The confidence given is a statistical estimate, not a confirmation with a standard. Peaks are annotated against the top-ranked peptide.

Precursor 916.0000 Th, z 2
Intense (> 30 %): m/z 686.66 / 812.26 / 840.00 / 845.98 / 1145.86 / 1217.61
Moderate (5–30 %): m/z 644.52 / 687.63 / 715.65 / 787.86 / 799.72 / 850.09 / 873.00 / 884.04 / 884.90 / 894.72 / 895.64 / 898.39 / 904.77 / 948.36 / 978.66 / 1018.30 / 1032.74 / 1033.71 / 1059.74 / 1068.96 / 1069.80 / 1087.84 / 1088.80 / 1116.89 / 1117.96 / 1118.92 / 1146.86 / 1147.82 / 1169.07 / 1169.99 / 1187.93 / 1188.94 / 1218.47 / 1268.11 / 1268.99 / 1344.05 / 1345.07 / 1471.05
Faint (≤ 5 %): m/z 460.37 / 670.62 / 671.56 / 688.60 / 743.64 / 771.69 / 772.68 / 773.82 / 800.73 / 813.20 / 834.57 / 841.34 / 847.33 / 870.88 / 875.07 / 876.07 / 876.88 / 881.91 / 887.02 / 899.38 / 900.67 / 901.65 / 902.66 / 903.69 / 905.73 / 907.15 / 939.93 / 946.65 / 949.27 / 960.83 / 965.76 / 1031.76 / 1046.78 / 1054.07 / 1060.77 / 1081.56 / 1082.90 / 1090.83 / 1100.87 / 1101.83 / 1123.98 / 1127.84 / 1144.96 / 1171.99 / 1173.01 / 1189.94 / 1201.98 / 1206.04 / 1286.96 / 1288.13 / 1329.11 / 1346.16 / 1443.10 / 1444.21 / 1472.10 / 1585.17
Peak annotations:
686.66: y6
799.72: y7
1059.74: y9
1116.89: y10
1187.93: y11
1286.96: y12
1344.05: y13
1443.10: y14
787.86: y15(2+)
644.52: b6
715.65: b7
1032.74: b10
1145.86: b11
1471.05: b14
894.72: y8-18
901.65: b9-18
1127.84: b11-18
800.73: y7 M+1
1060.77: y9 M+1
1117.96: y10 M+1
1146.86: b11 M+1
1188.94: y11 M+1
1288.13: y12 M+1
1345.07: y13 M+1
1444.21: y14 M+1
1472.10: b14 M+1
Putative peptide: WAMVGVAGM[Oxidation]LIPEVLTK (confident)
Modifications: oxidation on M9 | Theoretical neutral mass: 1829.9783 Da | Intensity explained: 33% | Bond coverage: 10 of 16 | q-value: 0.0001 | Neutral mass: 1829.985 Da | Residues the ladder does not order: W1-A2, M9-L10, P12-V14, L15-K17

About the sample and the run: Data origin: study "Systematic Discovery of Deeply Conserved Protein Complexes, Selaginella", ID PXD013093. Sample species: Selaginella moellendorffii. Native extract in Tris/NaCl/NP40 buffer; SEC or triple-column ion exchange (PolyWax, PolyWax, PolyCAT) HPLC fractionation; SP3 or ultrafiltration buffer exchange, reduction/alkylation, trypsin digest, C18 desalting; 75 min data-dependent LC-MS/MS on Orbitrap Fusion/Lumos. Conditions of this sample: run type: fraction series; material: green tissue; extract: native protein extract, size exclusion chromatography; fraction: SEC fraction 26. Protease used: trypsin. Instrument for these spectra: Orbitrap Fusion Lumos. Fragments were measured at unit resolution, so match them within 0.5 m/z.